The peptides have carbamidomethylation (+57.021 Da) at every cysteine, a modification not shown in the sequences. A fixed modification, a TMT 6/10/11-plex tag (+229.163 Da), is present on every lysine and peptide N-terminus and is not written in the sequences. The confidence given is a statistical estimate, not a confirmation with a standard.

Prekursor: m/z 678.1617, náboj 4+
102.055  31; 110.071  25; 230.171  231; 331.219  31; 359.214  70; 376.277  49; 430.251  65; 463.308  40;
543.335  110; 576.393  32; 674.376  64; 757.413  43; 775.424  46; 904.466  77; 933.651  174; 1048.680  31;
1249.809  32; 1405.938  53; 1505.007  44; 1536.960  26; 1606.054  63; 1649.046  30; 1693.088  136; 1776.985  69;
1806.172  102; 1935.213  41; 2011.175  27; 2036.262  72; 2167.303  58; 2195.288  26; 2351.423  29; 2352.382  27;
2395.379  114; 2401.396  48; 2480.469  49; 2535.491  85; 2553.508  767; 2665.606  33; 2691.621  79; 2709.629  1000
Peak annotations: 102.06 imm(E); 230.17 cleaved tag; 331.22 a(1); 359.21 b(1); 376.28 y(1); 430.25 b(2); 463.31 y(2); 543.34 b(3); 576.39 y(3); 674.38 b(4); 757.41 b(5)-18; 775.42 b(5); 904.47 b(6); 933.65 y(4); 1048.68 y(5); 1405.94 y(6); 1505.01 y(7); 1606.05 y(8); 1693.09 y(9); 1776.99 b(12); 1806.17 y(10); 1935.21 y(11); 2036.26 y(12); 2167.30 y(13); 2351.42 y(15); 2709.63 parent
Proposed sequence: EALMTELSTVKDKLSK - 99%
Modified residues: only the fixed ones
Molecular formula: C109[13C]16H217N23[15N]4O35S
Mass error: +0.3 ppm
Explained intensity: 67%
Cleavages seen: 15 of 15
Source protein: Early endosome antigen 1 (EEA1, Q15075)
Protein positions: 849-864
Protein's organism: Homo sapiens

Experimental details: Organism: Homo sapiens. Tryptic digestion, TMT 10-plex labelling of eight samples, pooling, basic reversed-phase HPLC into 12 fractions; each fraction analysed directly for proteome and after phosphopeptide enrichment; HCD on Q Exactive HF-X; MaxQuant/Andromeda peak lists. Experimental condition: strain: iPSC line with NKX2-1 GFP and SFTPC tdTomato reporters; material: iPSC-derived alveolar epithelial type 2 cells; genotype: doxycycline-inducible KRAS G12D in AAVS1; extract: whole proteome; tmt mix: doxycycline vs vehicle. Protease for the digest: trypsin. MS instrument: Q Exactive HF-X. Charge deconvolution was applied to those fragments whose charge was readable.